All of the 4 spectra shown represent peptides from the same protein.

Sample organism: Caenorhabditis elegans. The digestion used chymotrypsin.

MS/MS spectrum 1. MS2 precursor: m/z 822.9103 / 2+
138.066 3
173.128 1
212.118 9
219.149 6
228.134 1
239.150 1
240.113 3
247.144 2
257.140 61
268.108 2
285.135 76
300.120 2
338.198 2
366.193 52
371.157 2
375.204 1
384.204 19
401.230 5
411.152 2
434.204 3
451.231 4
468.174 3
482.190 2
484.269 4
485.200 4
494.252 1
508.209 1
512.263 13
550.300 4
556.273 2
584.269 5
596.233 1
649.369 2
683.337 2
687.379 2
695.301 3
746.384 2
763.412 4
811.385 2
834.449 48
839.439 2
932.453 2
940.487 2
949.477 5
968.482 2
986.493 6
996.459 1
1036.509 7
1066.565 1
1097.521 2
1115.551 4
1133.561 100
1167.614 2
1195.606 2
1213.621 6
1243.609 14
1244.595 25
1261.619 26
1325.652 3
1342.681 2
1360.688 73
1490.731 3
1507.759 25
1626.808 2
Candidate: HFVQPSDANVVREF, probability 99%
Annotation: 219.15 is internal-FV-CO, 228.13 is internal-VQ, 247.14 is internal-FV, 257.14 is a2, 285.14 is b2, 300.12 is internal-PSD, 366.19 is b3-H2O, 371.16 is internal-PSDA, 375.20 is internal-FVQ, 384.20 is b3, 434.20 is y3-NH3, 451.23 is y3, 484.27 is a4, 485.20 is internal-PSDAN, 494.25 is b4-H2O, 512.26 is b4, 550.30 is y4, 584.27 is internal-PSDANV, 649.37 is y5, 746.38 is y6-NH3, 763.41 is y6, 834.45 is y7, 932.45 is y8-NH3, 949.48 is y8, 996.46 is b9, 1036.51 is y9, 1115.55 is y10-H2O, 1133.56 is y10, 1243.61 is y11-H2O, 1244.60 is y11-NH3, 1261.62 is y11, 1342.68 is y12-H2O, 1360.69 is y12, 1490.73 is y13-NH3, 1507.76 is y13

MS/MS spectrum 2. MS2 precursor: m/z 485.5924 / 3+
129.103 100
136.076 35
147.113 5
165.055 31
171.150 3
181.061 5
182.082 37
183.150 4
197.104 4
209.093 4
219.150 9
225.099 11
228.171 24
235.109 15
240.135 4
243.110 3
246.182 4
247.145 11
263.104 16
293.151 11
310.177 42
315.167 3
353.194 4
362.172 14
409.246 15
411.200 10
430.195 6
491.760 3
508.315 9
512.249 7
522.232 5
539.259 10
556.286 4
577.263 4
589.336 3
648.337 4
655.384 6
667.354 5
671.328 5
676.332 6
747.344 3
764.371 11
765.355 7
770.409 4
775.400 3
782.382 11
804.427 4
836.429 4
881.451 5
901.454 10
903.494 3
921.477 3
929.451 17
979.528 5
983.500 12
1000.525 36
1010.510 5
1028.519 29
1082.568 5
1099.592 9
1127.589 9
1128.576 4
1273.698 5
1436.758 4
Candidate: QNKGEKDFVVKY, probability 99%
Annotation: 136.08 is immonium Y, 182.08 is y1, 225.10 is b2-H2O, 243.11 is b2, 293.15 is y2-NH3, 310.18 is y2, 315.17 is internal-KGE, 353.19 is b3-H2O, 362.17 is internal-DFV, 409.25 is y3, 411.20 is b4-NH3, 430.20 is internal-GEKD, 508.32 is y4, 539.26 is b5-H2O, 655.38 is y5, 667.35 is b6-H2O, 770.41 is y6, 782.38 is b7-H2O, 929.45 is b8-H2O, 1028.52 is b9-H2O, 1127.59 is b10-H2O, 1128.58 is b10-NH3, 1273.70 is b11

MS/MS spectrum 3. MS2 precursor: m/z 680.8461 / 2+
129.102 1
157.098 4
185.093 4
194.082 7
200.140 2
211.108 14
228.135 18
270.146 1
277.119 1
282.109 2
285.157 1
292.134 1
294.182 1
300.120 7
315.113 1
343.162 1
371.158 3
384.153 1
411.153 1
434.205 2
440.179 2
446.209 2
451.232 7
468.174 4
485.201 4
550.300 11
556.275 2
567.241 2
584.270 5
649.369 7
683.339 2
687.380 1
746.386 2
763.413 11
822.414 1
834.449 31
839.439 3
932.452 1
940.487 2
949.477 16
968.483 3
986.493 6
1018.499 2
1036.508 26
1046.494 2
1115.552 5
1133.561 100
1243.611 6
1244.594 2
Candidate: VQPSDANVVREF, probability 99%
Annotation: 157.10 is internal-PS-CO, 185.09 is internal-PS, 200.14 is a2, 211.11 is b2-NH3, 228.14 is b2, 277.12 is y2-H2O, 282.11 is internal-PSD-H2O, 285.16 is internal-ANV, 300.12 is internal-PSD, 371.16 is internal-PSDA, 434.21 is y3-NH3, 451.23 is y3, 485.20 is internal-PSDAN, 550.30 is y4, 584.27 is internal-PSDANV, 649.37 is y5, 746.39 is y6-NH3, 763.41 is y6, 834.45 is y7, 932.45 is y8-NH3, 949.48 is y8, 1018.50 is y9-H2O, 1036.51 is y9, 1115.55 is y10-H2O, 1133.56 is y10, 1243.61 is y11-H2O, 1244.59 is y11-NH3

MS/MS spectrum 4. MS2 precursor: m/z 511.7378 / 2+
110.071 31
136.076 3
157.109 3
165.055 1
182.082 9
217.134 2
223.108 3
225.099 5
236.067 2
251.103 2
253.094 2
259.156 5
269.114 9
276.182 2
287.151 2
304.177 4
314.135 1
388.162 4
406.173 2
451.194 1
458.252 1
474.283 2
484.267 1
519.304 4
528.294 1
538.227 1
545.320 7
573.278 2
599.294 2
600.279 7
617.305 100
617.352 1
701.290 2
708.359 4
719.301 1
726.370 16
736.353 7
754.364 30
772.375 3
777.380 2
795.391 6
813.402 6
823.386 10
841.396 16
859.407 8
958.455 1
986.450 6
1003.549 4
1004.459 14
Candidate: RFPTDHSY, probability 99%
Annotation: 110.07 is immonium H, 136.08 is immonium Y, 182.08 is y1, 225.10 is internal-HS, 251.10 is y2-H2O, 253.09 is internal-DH, 269.11 is y2, 276.18 is a2, 287.15 is b2-NH3, 304.18 is b2, 314.14 is internal-PTD, 388.16 is y3-H2O, 406.17 is y3, 451.19 is internal-PTDH, 484.27 is b4-H2O, 538.23 is internal-PTDHS, 599.29 is b5-H2O, 600.28 is b5-NH3, 617.31 is b5, 701.29 is y6-H2O, 719.30 is y6, 726.37 is a6, 736.35 is b6-H2O, 754.36 is b6, 813.40 is a7, 823.39 is b7-H2O, 841.40 is b7

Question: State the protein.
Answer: Translocon-associated protein subunit alpha (trap-1, Q95XT5).

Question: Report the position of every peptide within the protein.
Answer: HFVQPSDANVVREF (54-67), VQPSDANVVREF (56-67), QNKGEKDFVVKY (80-91), RFPTDHSY (97-104).

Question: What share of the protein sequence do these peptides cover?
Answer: Coverage = 34/257 residues = 13%.